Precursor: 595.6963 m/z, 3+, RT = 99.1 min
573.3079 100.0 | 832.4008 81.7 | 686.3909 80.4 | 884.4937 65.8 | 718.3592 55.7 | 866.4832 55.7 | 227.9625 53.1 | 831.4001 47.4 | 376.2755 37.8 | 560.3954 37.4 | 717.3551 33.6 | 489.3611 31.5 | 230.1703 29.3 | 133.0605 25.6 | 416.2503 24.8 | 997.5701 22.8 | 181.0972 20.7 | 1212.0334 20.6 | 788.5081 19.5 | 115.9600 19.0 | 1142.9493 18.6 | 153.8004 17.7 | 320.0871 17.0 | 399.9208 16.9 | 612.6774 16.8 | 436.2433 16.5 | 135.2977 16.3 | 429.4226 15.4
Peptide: [TMT6plex]-DLDLPTLVEALK[TMT6plex]
Estimated confidence: 99%
Not ruled out: none
Modifications: a TMT 6/10/11-plex tag on the N-terminus and a TMT 6/10/11-plex tag on K12
Calculated monoisotopic mass: 1784.0701 Da
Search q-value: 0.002
Protein's organism: Drosophila melanogaster
Residues whose order the peaks leave open: D1-D3, P5-T6, V8-E9
Peak labels: 230.1703 is tag ion; 376.2755 is y1; 489.3611 is y2; 560.3954 is y3; 573.3079 is b3; 686.3909 is b4; 788.5081 is y5; 866.4832 is b6-H2O; 884.4937 is b6; 997.5701 is b7

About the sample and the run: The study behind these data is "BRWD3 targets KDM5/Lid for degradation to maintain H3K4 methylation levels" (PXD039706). The sample is from Drosophila melanogaster. Experimental condition: material: embryos; time: 18-24 h after egg laying; extract: anti-HA immunoprecipitation; mixed conditions: BRWD3-HA IP and Oregon-R control IP, 3 replicates each. enzyme=trypsin. The peptide ions were fragmented by HCD; the mass spectrometer was Orbitrap Fusion.